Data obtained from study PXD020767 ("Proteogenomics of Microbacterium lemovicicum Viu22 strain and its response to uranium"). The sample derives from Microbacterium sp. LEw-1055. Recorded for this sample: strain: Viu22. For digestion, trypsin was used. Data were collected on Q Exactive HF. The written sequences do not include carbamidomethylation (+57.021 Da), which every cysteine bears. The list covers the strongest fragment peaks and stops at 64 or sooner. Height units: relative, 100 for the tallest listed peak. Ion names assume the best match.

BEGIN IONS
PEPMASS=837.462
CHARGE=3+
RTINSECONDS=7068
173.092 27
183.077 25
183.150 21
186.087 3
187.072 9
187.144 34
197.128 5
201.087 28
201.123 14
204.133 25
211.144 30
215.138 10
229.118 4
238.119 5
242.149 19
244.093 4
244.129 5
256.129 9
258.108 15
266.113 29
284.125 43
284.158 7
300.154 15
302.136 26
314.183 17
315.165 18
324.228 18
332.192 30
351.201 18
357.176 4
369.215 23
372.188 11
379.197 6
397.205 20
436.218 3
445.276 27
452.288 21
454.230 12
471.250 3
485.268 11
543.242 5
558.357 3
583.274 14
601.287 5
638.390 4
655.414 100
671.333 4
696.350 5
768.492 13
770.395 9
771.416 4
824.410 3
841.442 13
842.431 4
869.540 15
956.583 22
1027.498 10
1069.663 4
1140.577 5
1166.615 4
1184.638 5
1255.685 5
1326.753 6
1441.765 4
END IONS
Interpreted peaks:
- y2, 204.13
- y3, 332.19
- y4, 445.28
- y5, 558.36
- y6, 655.41
- y7, 768.49
- y8, 869.54
- y9, 956.58
- y10, 1069.66
- y13, 1326.75
- b2, 201.09
- b3, 302.14
- b6, 601.29
- b8, 842.43
- b11, 1184.64
- y3-H2O, 314.18
- y3-NH3, 315.17
- y6-NH3, 638.39
- b2-H2O, 183.08
- b3-H2O, 284.13
- b4-H2O, 397.21
- b5-H2O, 454.23
- b6-H2O, 583.27
- b7-H2O, 696.35
- b8-H2O, 824.41
- b11-H2O, 1166.62
- a2, 173.09
- p^2+, 1255.69
- int. LP-CO, 183.15
- int. QG, 186.09
- int. GE, 187.07
- int. TI-CO, 187.14
- int. TI-H2O, 197.13
- int. LS, 201.12
- int. LP, 211.14
- int. TI, 215.14
- int. DL, 229.12
- int. IQ, 242.15
- int. QD, 244.09
- int. DK, 244.13
- int. AAD, 258.11
- int. IGE, 300.15
- int. LPL, 324.23
- int. IQD, 357.18
- int. QDK, 372.19
- int. PLLQ, 452.29
First choice: EATIGEIQDKVAADLSTLPLLQGK
Reliability: near certain
Chemical formula: C110H188N28O38 | Intensity explained: 82% | Precursor neutral mass: 2509.364 Da | Order not fixed by the main ion series: E1-A2, I4-E6, I7-Q8, D9-V11, A12-D14, G23-K24